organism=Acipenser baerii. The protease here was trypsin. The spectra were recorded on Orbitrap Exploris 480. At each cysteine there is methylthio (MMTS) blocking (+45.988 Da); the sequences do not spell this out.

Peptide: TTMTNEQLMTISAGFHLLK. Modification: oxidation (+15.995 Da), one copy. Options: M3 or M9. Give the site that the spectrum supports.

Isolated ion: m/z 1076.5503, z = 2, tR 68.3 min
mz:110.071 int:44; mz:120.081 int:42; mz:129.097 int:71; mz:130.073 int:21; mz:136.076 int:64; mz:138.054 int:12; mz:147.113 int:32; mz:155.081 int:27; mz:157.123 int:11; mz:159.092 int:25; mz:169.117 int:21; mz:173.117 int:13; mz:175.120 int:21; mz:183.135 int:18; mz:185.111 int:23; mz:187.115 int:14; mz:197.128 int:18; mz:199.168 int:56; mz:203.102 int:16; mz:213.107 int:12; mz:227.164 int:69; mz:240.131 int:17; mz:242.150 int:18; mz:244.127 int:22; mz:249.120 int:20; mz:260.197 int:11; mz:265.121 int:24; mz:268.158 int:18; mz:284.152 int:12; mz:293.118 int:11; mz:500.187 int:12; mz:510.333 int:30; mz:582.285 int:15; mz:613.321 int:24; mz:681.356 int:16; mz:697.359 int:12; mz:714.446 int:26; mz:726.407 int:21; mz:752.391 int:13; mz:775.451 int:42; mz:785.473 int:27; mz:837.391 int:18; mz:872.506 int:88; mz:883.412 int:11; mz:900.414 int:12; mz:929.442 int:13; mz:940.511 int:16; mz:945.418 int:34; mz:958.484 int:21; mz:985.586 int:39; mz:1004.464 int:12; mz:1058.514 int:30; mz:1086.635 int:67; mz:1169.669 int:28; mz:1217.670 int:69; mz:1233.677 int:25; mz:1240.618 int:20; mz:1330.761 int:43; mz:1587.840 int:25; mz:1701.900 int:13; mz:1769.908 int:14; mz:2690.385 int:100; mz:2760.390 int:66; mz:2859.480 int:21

y11 at 1217.670, y12 at 1330.761 and y14 at 1587.840 can be matched with the modification on M3, but not with it on M9. site: M3 | peptide: TTM(ox)TNEQLMTISAGFHLLK.

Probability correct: 0.90
Interpreted peaks:
872.51  y8
1217.67  y11
1086.64  y10
110.07  imm H
1330.76  y12
120.08  imm F
985.59  y9
147.11  y1
510.33  y4
785.47  y7
1587.84  y14
203.10  b2
1701.90  y15
260.20  y2